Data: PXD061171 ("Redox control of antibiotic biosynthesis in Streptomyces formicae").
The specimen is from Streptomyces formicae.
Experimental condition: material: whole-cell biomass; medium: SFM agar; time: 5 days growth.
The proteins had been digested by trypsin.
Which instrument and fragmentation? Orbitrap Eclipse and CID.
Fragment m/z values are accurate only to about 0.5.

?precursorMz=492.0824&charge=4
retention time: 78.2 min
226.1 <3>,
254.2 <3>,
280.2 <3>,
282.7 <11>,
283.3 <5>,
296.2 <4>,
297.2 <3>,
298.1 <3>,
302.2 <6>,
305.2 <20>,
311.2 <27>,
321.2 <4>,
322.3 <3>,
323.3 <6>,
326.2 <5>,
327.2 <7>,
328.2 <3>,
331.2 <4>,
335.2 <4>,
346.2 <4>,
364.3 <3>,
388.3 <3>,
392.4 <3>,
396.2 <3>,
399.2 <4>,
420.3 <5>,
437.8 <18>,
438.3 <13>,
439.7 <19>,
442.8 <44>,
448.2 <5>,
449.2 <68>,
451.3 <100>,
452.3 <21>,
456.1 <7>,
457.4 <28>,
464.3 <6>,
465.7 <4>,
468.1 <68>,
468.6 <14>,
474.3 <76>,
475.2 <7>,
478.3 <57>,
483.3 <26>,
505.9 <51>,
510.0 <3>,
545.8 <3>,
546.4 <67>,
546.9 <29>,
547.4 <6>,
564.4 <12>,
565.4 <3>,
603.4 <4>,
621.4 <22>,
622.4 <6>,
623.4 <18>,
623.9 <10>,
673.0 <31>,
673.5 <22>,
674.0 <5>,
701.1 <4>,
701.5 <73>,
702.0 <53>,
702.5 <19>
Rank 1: (tmtpro)-K(tmtpro)LAGIPGVGLK(tmtpro) - 95%
Elemental formula: C73[13C]21H164N16[15N]6O21
Error: +1.9 ppm
From protein: site-specific DNA-methyltransferase (adenine-specific) (KY5_6035, A0A291QHY2)
Protein's organism: Streptomyces formicae
Measured neutral mass: 1964.300 Da
Residues the ladder does not order: K1-I5, P6-G7
Interpreted peaks: 451.3 (y(1)) | 564.4 (y(2)) | 282.7 (y(2)^2) | 621.4 (y(3)) | 311.2 (y(3)^2) | 437.8 (y(6)^2) | 623.4 (b(7)^2) | 673.0 (b(8)^2) | 701.5 (b(9)^2) | 546.4 (b(5)^2 or y(2)-18) | 452.3 (y(1) M+1) | 565.4 (y(2) M+1) | 622.4 (y(3) M+1)